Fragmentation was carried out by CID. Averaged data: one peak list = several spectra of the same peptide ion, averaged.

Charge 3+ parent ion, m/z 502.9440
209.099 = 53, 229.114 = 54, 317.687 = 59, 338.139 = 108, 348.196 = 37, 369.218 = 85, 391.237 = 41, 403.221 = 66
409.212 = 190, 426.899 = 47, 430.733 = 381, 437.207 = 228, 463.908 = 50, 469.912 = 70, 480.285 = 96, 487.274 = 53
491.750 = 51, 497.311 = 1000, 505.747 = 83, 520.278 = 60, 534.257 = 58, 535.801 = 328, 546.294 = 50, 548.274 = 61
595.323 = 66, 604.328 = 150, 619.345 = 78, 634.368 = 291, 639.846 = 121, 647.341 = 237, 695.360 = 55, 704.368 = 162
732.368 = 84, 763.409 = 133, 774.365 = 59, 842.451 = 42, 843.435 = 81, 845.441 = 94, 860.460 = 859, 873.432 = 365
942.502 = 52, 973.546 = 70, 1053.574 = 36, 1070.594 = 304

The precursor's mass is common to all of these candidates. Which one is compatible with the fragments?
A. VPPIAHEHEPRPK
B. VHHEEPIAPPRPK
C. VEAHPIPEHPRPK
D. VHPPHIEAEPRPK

The peptide is VEAHPIPEHPRPK (C). Matching b and y ions: 4 for A, 3 for B, 19 for C and 3 for D.

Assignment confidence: near certain, 99%
Marked peaks: 497.31 (y4), 860.46 (y7), 430.73 (y7²⁺), 873.43 (b8), 535.80 (y9²⁺), 1070.59 (y9), 634.37 (y5), 647.34 (b6), 437.21 (b4), 409.21 (a4), 704.37 (y12²⁺), 604.33 (y10²⁺), 763.41 (y6), 639.85 (y11²⁺), 338.14 (internal-EAH), 480.29 (y4-NH3), 845.44 (a8), 505.75 (b9²⁺), 843.44 (y7-NH3), 619.35 (a6), 469.91 (y12³⁺), 973.55 (y8), 595.32 (y10-H2O²⁺), 403.22 (y10³⁺), 317.69 (y5²⁺), 534.26 (b5), 695.36 (y12-H2O²⁺), 229.11 (b2), 209.10 (internal-AH), 487.27 (y8²⁺), 426.90 (y11³⁺), 842.45 (y7-H2O), 348.20 (internal-HPI), 1053.57 (y9-NH3)